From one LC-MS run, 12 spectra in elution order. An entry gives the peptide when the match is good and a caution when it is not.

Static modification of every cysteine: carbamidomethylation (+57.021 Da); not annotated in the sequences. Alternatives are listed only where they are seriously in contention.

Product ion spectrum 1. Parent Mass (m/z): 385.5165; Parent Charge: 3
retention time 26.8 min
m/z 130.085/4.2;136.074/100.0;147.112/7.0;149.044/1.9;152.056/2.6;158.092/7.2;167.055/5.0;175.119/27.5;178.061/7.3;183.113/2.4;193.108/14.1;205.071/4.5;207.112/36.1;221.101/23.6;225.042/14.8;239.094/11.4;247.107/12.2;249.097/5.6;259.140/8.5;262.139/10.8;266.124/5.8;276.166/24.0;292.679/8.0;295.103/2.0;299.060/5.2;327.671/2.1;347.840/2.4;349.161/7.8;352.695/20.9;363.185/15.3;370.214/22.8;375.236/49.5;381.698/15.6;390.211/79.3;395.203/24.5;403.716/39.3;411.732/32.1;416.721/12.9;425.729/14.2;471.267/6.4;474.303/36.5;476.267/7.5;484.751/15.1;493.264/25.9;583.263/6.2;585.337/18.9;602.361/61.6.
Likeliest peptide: AYT(ph)HQVVTR
P(correct): 99%
Modifications: phosphorylation on T3; Theoretical neutral mass: 1153.5281 Da; Backbone bonds with an ion: 6 of 8
Fragment matches: 136.07 immonium Y | 158.09 y1-17 | 175.12 y1 | 207.11 a2 | 259.14 y2-17 | 266.12 internal HQ | 276.17 y2 | 292.68 y5-18(2+) | 370.21 y6(2+) | 375.24 y3 | 411.73 y7-98(2+) | 474.30 y4 | 493.26 y8-98(2+) | 583.26 b5-98 | 585.34 y5-17 | 602.36 y5

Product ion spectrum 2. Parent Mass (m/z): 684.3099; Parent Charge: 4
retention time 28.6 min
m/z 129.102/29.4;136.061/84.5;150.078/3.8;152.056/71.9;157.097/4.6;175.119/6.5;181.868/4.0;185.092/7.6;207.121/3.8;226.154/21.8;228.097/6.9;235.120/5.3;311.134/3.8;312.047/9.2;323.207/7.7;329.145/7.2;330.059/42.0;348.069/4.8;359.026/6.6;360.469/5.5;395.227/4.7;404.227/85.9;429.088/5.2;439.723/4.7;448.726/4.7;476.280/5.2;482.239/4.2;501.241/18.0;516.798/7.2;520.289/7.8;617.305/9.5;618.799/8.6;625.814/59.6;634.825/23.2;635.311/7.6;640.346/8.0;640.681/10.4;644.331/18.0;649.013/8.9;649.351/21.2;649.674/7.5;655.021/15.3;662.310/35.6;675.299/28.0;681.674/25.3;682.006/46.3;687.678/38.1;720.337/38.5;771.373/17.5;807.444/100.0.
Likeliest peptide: GSTTNDPPKQS(ph)PGSTS(ph)PKPPHTLSR
P(correct): 45%
Close rivals: GSTTNDPPKQS(ph)PGS(ph)TSPKPPHTLSR 15%; GSTTNDPPKQS(ph)PGST(ph)SPKPPHTLSR 10%; GS(ph)TTNDPPKQSPGSTS(ph)PKPPHTLSR 5%
The peaks do not settle the modification site.
Fragment matches, assuming the first: 175.12 y1 | 228.10 b3-18 | 323.21 internal PPK | 329.15 b4-18 | 404.23 y7(2+) | 476.28 y4 | 482.24 y13(3+) | 516.80 y9(2+) | 720.34 y19(3+) | 771.37 y14(2+) | 807.44 y7

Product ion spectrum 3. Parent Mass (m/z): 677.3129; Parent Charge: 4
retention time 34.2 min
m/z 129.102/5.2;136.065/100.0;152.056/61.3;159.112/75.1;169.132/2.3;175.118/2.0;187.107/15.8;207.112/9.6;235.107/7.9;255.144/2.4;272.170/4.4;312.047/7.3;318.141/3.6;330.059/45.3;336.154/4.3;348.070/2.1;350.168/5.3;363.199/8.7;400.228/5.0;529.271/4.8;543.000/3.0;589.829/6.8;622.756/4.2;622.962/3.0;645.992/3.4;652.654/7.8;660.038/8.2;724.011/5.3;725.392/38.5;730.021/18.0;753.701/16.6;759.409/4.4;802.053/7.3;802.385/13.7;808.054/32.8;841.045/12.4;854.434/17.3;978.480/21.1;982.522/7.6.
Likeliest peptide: SVYATMGDHENRS(ph)PVKEPVEQPR
P(correct): 98%
Modifications: phosphorylation on S13; Theoretical neutral mass: 2705.2269 Da; Backbone bonds with an ion: 10 of 22
Fragment matches: 159.11 a2 | 175.12 y1 | 187.11 b2 | 255.14 y2-17 | 272.17 y2 | 318.14 internal YAT-18 | 336.15 internal YAT | 350.17 b3 | 363.20 y6(2+) | 400.23 y3 | 529.27 y4 | 589.83 y10(2+) | 725.39 y6 | 759.41 y13-98(2+) | 854.43 y7 | 978.48 y17-98(2+) | 982.52 y8

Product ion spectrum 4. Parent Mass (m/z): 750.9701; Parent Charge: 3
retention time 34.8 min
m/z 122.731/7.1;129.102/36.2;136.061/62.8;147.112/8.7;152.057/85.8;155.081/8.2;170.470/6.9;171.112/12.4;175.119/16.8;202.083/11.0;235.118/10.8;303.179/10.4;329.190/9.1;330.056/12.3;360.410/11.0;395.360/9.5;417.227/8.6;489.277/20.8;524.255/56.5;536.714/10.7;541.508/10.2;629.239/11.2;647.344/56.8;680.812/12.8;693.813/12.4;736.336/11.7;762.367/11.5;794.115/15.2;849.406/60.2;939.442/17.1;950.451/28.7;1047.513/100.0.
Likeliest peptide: M(ox)S(ph)PMGTASGSNSPTSDSASVQR
P(correct): 35%
Close rivals: MS(ph)PM(ox)GTASGSNSPTSDSASVQR 30%; M(ox)SPMGTASGSNS(ph)PTSDSASVQR 5%; M(ox)SPMGTAS(ph)GSNSPTSDSASVQR 5%
The peaks do not settle the modification site.
Fragment matches, assuming the first: 175.12 y1 | 202.08 internal SN | 303.18 y2 | 489.28 y4 | 524.26 y10(2+) | 647.34 y6 | 762.37 y7 | 849.41 y8 | 950.45 y9 | 1047.51 y10

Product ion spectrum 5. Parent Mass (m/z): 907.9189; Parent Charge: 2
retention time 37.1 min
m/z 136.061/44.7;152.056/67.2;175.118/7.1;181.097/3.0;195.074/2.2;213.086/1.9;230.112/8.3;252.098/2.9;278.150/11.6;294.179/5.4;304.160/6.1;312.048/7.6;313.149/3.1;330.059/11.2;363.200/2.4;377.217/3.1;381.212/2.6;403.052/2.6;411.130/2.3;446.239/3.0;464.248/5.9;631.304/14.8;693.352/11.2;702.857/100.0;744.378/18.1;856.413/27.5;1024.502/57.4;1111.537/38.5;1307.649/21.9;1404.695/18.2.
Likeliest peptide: TQT(ph)PPVSPAPQPTEER
P(correct): 99%
Modifications: phosphorylation on T3; Theoretical neutral mass: 1813.8248 Da; Backbone bonds with an ion: 9 of 15; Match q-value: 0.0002
Fragment matches: 175.12 y1 | 213.09 b2-17 | 230.11 b2 | 294.18 internal PPV | 304.16 y2 | 313.15 b3-98 | 381.21 internal PPVS | 411.13 b3 | 631.30 y5 | 693.35 b7-98 | 702.86 y13(2+) | 744.38 y14-98(2+) | 856.41 y7 | 1024.50 y9 | 1111.54 y10 | 1307.65 y12 | 1404.70 y13

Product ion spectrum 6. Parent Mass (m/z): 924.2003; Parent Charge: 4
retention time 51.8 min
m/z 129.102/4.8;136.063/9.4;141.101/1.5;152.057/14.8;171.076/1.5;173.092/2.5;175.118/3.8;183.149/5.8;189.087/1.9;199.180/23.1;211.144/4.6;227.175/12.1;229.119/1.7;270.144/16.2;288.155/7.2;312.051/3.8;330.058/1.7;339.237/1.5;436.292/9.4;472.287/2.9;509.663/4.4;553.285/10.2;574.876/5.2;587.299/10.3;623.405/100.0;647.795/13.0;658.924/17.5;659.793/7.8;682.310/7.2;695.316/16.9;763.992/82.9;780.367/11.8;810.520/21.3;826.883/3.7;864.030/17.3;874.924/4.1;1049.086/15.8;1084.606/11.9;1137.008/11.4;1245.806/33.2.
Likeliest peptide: ILSS(ph)MGNDDKSSIAGS(ph)EDAEPLAPPIKPIKPVTR
P(correct): 25%
Close rivals: ILS(ph)SMGNDDKSSIAGS(ph)EDAEPLAPPIKPIKPVTR 20%; ILSSMGNDDKS(ph)SIAGS(ph)EDAEPLAPPIKPIKPVTR 20%; ILSSMGNDDKSS(ph)IAGS(ph)EDAEPLAPPIKPIKPVTR 20%
The peaks do not settle the modification site.
Fragment matches, assuming the first: 175.12 y1 | 183.15 internal PL-28 | 199.18 a2 | 211.14 internal PL | 227.18 b2 | 270.14 internal SSI-18 | 288.16 internal SSI | 339.24 internal PIK | 436.29 internal PPIK | 472.29 y4 | 509.66 y14(3+) | 574.88 y10(2+) | 623.41 y11(2+) | 658.92 y12(2+) | 763.99 y14(2+) | 810.52 y7 | 864.03 y16(2+) | 1049.09 y20-98(2+) | 1084.61 y21-98(2+) | 1245.81 y11

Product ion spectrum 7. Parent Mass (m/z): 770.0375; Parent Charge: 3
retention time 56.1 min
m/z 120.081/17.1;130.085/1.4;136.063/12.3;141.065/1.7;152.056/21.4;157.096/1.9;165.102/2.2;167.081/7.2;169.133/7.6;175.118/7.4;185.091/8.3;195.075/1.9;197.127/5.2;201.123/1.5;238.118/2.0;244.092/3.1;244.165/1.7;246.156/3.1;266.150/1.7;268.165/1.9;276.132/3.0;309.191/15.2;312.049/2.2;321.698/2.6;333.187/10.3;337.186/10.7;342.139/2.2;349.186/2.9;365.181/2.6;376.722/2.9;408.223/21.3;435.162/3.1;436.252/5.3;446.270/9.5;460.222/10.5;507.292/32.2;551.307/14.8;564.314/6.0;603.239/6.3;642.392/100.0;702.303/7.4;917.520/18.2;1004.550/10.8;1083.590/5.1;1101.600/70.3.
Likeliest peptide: AS(ph)PVAVGSSGAGADPSFQPVLSAR
P(correct): 99%
Modifications: phosphorylation on S2; Theoretical neutral mass: 2307.0896 Da; Backbone bonds with an ion: 9 of 23; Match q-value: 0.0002
Fragment matches: 120.08 immonium F | 141.07 b2-98 | 157.10 internal VG | 167.08 internal PS-18 | 169.13 internal PV-28 | 175.12 y1 | 185.09 internal PS | 197.13 internal PV | 201.12 internal LS | 238.12 b3-98 | 244.09 internal GAD | 246.16 y2 | 268.17 internal PVA | 276.13 internal FQ | 321.70 y6(2+) | 333.19 y3 | 337.19 b4-98 | 376.72 y7-18(2+) | 408.22 b5-98 | 435.16 b4 | 446.27 y4 | 507.29 b6-98 | 551.31 y10(2+) | 564.31 b7-98 | 642.39 y6 | 917.52 y8 | 1004.55 y9 | 1083.59 y10-18 | 1101.60 y10

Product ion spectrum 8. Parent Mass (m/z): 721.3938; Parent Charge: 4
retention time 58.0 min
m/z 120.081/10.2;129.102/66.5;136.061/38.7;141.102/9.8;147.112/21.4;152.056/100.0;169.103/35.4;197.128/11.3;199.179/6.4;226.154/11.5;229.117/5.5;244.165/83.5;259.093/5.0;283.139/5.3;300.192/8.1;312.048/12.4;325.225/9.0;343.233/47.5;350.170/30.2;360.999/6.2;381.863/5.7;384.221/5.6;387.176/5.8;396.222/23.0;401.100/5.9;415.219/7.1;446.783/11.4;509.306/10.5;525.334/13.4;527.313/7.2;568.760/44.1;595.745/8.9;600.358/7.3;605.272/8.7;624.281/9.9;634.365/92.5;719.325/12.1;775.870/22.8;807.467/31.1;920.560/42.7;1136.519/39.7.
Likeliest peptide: VTKPVPAGGLLSVLLTAEPHST(ph)PGHPVK
P(correct): 65%
Close rivals: VTKPVPAGGLLSVLLTAEPHS(ph)TPGHPVK 25%
The peaks do not settle the modification site.
Fragment matches, assuming the first: 129.10 y1-18 | 147.11 y1 | 197.13 internal PV | 226.15 internal KP | 283.14 internal PAGG | 300.19 internal LSV | 343.23 y3 | 396.22 internal PAGGL | 415.22 internal LTAE | 509.31 internal PAGGLL | 525.33 b5 | 568.76 y10(2+) | 624.28 y11-18(2+) | 634.37 y6 | 719.33 y13(2+) | 775.87 y14(2+) | 807.47 b9 | 920.56 b10 | 1136.52 y10

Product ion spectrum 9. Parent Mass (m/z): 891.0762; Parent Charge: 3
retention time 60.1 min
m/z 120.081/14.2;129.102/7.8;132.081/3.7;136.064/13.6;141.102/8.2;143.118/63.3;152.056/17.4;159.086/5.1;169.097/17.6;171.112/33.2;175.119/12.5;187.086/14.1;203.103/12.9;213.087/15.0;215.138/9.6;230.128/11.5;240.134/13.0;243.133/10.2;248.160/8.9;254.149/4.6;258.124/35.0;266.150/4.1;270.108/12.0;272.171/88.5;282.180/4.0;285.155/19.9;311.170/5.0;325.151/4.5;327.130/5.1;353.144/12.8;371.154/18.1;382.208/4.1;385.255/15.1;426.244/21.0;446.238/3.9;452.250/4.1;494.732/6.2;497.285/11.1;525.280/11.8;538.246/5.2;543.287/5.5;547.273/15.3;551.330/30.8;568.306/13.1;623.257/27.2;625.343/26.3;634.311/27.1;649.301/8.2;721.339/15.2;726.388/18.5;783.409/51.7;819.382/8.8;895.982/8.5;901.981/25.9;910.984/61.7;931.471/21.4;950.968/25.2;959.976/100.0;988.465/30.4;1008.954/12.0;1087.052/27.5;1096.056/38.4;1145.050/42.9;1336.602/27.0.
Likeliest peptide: GLNPDGTPALSTLGGFSPAS(ph)KPSS(ph)PR
P(correct): 75%
Close rivals: GLNPDGTPALSTLGGFSPAS(ph)KPS(ph)SPR 10%
The peaks do not settle the modification site.
Fragment matches, assuming the first: 120.08 immonium F | 141.10 internal PA-28 | 143.12 a2 | 169.10 internal PA | 171.11 b2 | 175.12 y1 | 213.09 internal PD | 215.14 internal TL | 270.11 internal PDG | 272.17 y2 | 282.18 internal PAL | 285.16 b3 | 327.13 internal NPD | 371.15 internal PDGT | 382.21 b4 | 494.73 y9-98(2+) | 525.28 y5-98 | 538.25 y10-98(2+) | 623.26 y5 | 819.38 y16-98(2+) | 959.98 y19-98(2+) | 988.47 y9-98 | 1008.95 y19(2+) | 1145.05 y23-98(2+) | 1336.60 y13-98

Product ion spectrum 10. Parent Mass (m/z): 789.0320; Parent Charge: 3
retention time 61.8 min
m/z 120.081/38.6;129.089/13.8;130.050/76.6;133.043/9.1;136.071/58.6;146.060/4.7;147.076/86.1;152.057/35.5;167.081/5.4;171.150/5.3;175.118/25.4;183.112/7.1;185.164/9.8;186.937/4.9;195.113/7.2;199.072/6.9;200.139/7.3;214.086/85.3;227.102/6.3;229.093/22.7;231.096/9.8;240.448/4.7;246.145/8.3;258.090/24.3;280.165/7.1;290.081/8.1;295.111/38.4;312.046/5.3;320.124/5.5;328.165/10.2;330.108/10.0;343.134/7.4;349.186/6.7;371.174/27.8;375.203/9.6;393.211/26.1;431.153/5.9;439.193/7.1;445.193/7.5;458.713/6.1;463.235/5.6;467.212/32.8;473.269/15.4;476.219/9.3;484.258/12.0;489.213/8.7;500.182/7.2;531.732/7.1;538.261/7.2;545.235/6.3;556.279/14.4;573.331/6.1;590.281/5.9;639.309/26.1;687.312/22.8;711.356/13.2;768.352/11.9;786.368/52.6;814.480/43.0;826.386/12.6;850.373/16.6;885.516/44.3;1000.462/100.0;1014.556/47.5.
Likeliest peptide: FM(ox)PPPTYTEVDPCILNNNVQ
P(correct): 90%
Modifications: oxidation on M2; Theoretical neutral mass: 2364.0766 Da; Backbone bonds with an ion: 6 of 19; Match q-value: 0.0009
Fragment matches: 120.08 immonium F | 130.05 y1-17 | 133.04 immonium C(cam) | 147.08 y1 | 246.15 y2 | 295.11 b2 | 328.17 b3-64 | 343.13 internal NNN | 371.17 internal PCI | 393.21 internal PPPT | 445.19 internal TEVD | 484.26 internal PCIL | 489.21 b4 | 687.31 b6 | 850.37 b7

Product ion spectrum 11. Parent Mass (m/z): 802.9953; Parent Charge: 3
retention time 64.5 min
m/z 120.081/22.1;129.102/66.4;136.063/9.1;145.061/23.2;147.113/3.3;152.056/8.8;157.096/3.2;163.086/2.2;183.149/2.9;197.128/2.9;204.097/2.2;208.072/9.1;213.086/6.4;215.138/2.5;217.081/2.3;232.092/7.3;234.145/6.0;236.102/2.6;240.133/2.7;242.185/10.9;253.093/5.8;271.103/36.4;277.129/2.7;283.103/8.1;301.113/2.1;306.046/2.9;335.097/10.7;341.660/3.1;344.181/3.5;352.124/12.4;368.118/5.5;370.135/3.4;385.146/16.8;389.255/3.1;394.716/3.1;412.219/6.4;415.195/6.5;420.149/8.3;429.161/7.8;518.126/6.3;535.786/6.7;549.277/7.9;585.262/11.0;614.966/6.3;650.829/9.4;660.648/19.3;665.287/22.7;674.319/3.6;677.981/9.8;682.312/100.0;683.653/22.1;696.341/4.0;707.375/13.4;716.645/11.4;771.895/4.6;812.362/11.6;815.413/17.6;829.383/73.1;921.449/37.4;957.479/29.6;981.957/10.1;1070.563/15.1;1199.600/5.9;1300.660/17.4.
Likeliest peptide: SGSS(ph)S(ph)PDSEITELKFPSINHD
P(correct): 80%
Close rivals: SGS(ph)SS(ph)PDSEITELKFPSINHD 15%
The peaks do not settle the modification site.
Fragment matches, assuming the first: 120.08 immonium F | 145.06 b2 | 197.13 internal IT-18 | 204.10 a3 | 213.09 internal PD | 215.14 internal IT | 217.08 internal SE | 232.09 b3 | 242.19 internal LK | 253.09 y2-18 | 271.10 y2 | 301.11 b4-98 | 341.66 y6(2+) | 344.18 internal EIT | 368.12 y3-17 | 385.15 y3 | 389.26 internal LKF | 412.22 internal PSIN | 415.20 y7(2+) | 429.16 internal PDSE | 535.79 y9(2+) | 549.28 internal PSINH | 585.26 y5 | 650.83 y11(2+) | 665.29 y6-17 | 682.31 y6 | 707.38 y12(2+) | 771.90 y13(2+) | 812.36 y7-17 | 815.41 y14(2+) | 829.38 y7 | 921.45 y16(2+) | 957.48 y8 | 1070.56 y9 | 1199.60 y10 | 1300.66 y11

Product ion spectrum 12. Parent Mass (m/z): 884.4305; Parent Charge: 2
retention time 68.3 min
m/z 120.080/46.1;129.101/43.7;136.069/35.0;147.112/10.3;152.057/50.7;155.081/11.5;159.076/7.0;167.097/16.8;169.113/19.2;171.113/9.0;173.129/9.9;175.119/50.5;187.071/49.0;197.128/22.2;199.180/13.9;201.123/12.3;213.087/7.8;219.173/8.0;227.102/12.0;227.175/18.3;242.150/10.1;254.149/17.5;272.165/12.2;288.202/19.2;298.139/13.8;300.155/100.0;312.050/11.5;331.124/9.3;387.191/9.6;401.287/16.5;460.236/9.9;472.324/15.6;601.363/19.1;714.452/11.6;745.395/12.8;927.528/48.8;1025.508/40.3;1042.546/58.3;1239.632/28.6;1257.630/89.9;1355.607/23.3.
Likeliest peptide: EGLISQDGSS(ph)LEALLR
P(correct): 60%
Close rivals: EGLISQDGS(ph)SLEALLR 40%
The peaks do not settle the modification site.
Fragment matches, assuming the first: 159.08 a2 | 171.11 internal GL | 173.13 internal IS-28 | 175.12 y1 | 187.07 b2 | 199.18 internal LI-28 | 201.12 internal IS | 227.18 internal LI | 272.17 a3 | 288.20 y2 | 300.16 b3 | 331.12 internal SQD | 401.29 y3 | 472.32 y4 | 601.36 y5 | 714.45 y6 | 927.53 y9-98 | 1025.51 y9 | 1042.55 y10-98 | 1257.63 y12-98 | 1355.61 y12

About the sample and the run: Species sampled: Homo sapiens. The sample: material: cancer cell line. Peptides were generated by digestion with trypsin. Run on Q Exactive Plus.